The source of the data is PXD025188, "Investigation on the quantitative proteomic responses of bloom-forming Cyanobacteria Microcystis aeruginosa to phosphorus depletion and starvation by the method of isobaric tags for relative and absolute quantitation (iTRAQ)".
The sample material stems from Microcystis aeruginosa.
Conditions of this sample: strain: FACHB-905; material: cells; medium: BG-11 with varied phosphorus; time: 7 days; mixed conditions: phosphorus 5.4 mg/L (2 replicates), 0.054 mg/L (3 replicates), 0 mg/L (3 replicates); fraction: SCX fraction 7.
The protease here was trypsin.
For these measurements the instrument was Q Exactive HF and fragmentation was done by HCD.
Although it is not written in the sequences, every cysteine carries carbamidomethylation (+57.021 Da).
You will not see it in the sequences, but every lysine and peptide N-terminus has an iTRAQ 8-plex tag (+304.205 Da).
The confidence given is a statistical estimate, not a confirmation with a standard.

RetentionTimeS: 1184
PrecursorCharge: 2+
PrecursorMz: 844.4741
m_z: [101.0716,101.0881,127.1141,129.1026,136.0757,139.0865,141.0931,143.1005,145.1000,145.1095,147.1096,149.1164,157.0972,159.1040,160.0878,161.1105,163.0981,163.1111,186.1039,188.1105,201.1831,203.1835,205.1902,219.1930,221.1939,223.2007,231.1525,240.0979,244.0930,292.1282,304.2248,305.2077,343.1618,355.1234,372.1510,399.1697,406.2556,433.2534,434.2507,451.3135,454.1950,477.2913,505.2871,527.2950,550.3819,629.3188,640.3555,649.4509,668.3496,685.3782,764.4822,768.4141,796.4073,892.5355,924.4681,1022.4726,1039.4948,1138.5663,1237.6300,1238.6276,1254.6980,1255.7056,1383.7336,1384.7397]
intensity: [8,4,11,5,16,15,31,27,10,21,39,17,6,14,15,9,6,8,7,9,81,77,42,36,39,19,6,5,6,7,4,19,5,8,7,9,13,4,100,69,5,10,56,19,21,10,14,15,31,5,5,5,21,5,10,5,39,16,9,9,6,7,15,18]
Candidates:
1. EAYQQDVVK (near certain, 99%)
Mods: only the fixed ones; Molecular formula: C61[13C]14H122N18[15N]2O23; Calculated monoisotopic mass: 1686.9402 Da; Mass error: -3.9 ppm; Bonds covered: 8 of 8; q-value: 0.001
Peaks accounted for: imm. Q at 101.0716; imm. Y at 136.0757; QDV internal at 343.1618; QQD internal at 372.1510; a(1) at 406.2556; b(1) at 434.2507; y(1) at 451.3135; a(2) at 477.2913; b(2) at 505.2871; y(2) at 550.3819; a(3) at 640.3555; y(3) at 649.4509; b(3) at 668.3496; y(4) at 764.4822; a(4) at 768.4141; b(4) at 796.4073; y(5) at 892.5355; b(5) at 924.4681; b(6)-NH3 at 1022.4726; b(6) at 1039.4948; b(7) at 1138.5663; b(8) at 1237.6300; b(8) M+1 at 1238.6276; y(8) at 1254.6980; y(8) M+1 at 1255.7056